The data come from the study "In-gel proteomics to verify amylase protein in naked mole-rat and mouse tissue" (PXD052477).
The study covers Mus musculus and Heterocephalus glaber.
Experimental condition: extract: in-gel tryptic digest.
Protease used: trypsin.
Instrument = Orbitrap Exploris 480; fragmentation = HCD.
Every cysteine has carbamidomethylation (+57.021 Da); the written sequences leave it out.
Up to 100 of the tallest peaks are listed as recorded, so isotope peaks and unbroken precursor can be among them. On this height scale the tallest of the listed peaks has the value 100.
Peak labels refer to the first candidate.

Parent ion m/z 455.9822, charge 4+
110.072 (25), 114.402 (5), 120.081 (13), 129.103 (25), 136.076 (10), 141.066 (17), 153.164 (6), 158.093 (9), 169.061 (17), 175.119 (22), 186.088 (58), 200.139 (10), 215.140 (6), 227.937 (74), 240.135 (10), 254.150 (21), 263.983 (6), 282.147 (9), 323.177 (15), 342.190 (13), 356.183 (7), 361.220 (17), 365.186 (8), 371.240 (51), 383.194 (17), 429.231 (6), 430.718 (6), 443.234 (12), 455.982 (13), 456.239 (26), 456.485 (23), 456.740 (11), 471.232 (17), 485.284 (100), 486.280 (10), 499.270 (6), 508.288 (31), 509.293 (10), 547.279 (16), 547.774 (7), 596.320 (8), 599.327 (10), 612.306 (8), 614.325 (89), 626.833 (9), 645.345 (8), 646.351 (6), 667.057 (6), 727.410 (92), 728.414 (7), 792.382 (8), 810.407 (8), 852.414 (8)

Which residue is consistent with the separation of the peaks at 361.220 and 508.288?
Gap: 147.068 | Match: phenylalanine (F) | Residue mass: 147.068

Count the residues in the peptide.
15 residues in total.

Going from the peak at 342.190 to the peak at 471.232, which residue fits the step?
With a residue mass of 129.043, glutamate (E) matches the gap of 129.042.

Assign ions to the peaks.
ion	m/z
y1 +R	175.119
y3 +VS	361.220
y4 +F	508.288
y5 +H	645.345
y5(2+)	323.177
y9(2+)	547.279
y9(3+)	365.186
b3 +RGQ	342.190
b4 +E	471.232
b5 +K	599.327
y1-NH3	158.093
a4	443.234
parent(4+)	455.982
imm(H)	110.072
imm(F)	120.081
imm(Y)	136.076
y4+i	509.293
y5+i	646.351

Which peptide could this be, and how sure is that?
RGQEKEGVEYHFVSR
Reliability: 0.99
Other candidates: none in contention
Further peaks fit a co-eluting peptide: ANLENPVR (2+), giving b2 186.088, y3 371.240, y4 485.284, y5 614.325, y6 727.410